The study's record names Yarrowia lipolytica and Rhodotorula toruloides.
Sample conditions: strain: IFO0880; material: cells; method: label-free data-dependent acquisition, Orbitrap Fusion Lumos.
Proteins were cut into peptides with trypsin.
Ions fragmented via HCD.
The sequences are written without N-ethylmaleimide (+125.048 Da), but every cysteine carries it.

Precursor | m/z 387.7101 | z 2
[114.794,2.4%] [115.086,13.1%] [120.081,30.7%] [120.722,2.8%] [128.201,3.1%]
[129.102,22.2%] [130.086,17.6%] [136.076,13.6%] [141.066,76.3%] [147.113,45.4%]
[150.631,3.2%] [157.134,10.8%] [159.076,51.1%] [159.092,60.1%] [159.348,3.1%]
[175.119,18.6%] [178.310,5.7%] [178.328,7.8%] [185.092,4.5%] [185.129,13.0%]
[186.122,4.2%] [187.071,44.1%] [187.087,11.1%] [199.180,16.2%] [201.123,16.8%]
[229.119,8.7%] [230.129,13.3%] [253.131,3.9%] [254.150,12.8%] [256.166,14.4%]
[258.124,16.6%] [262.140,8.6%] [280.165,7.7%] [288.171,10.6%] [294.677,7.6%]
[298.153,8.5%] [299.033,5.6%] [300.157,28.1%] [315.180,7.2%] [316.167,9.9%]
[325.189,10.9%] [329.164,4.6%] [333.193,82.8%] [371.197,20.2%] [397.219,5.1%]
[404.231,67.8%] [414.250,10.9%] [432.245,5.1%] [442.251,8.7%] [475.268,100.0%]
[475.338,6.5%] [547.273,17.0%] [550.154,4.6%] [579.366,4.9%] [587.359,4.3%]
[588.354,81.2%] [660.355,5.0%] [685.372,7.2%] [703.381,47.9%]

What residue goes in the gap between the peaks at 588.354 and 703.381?
The observed gap, 115.027, agrees with the residue mass of aspartate (D), 115.027.

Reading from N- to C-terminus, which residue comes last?
Lysine, symbol K.

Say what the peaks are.
y1 +K: 147.113
y2 +W: 333.193
y3 +A: 404.231
y4 +A: 475.268
y5 +L: 588.354
y5(2+): 294.677
y6 +D: 703.381
b2 +AD: 187.071
b3 +L: 300.157
b4 +A: 371.197
y1-18: 129.102
y1-17: 130.086
y2-18: 315.180
y2-17: 316.167
y6-18: 685.372
a2: 159.076
internal LA-28: 157.134
internal LA: 185.129
internal DL-28: 201.123
internal DL: 229.119
internal AW-28: 230.129
internal LAA: 256.166
internal AW: 258.124
internal AAW: 329.164
W immonium: 159.092

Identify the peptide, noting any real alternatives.
ADLAAWK
Certainty: firm, 99%